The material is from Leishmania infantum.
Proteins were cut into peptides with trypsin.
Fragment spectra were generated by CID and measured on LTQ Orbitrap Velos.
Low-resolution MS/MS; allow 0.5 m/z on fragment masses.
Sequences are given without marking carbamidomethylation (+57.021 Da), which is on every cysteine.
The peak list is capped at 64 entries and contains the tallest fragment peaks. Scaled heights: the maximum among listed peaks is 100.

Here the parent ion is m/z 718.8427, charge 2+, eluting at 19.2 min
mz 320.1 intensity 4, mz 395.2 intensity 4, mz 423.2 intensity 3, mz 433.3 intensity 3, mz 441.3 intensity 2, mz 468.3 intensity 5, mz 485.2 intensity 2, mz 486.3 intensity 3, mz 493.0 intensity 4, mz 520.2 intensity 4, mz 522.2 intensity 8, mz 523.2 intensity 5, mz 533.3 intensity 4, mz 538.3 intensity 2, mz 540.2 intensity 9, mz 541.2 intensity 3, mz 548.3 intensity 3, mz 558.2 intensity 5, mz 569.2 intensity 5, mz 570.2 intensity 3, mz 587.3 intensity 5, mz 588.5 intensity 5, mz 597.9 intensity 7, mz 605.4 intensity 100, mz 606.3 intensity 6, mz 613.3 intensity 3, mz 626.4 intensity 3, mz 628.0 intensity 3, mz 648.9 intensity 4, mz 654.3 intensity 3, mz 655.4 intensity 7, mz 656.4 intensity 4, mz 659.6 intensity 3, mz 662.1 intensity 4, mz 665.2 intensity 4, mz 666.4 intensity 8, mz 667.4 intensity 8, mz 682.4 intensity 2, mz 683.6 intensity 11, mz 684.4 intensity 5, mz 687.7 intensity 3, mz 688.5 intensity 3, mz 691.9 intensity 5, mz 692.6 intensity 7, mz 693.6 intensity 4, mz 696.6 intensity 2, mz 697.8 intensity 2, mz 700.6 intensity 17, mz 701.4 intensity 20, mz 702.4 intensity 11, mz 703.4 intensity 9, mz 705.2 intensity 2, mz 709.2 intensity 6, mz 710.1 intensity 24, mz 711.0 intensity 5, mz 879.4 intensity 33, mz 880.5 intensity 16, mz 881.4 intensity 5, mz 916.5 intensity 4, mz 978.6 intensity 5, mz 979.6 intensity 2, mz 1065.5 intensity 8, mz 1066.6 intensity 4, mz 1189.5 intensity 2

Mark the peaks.
y3+ +M(ox)TK (395.2), y5+ +PI (605.4), y7+ +CN (879.4), y8+ +V (978.6), y9+ +S (1065.5), b5+ (558.2), b10+ (1189.5), y5-H2O+ (587.3), y6-H2O+ (701.4), b4-H2O+ (441.3), b5-H2O+ (540.2), precursor-H2O++ (710.1), b5-H2O+ iso1 (541.2), y5+ iso1 (606.3), y6-H2O+ iso1 (702.4), y7+ iso1 (880.5), y8+ iso1 (979.6), y9+ iso1 (1066.6)

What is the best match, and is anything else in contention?
ELESVCNPIM(ox)TK
Conf.: very high

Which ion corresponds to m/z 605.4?
The peak at m/z 605.4 comes from y5+, that is, the last 5 residues (PIMTK), charge 1+.

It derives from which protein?
Heat shock 70 kDa protein (LINJ_28_3060, E9AHH1), residues 683 to 694 (other genes whose proteins hold it: 8).

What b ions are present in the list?
b5 and b10.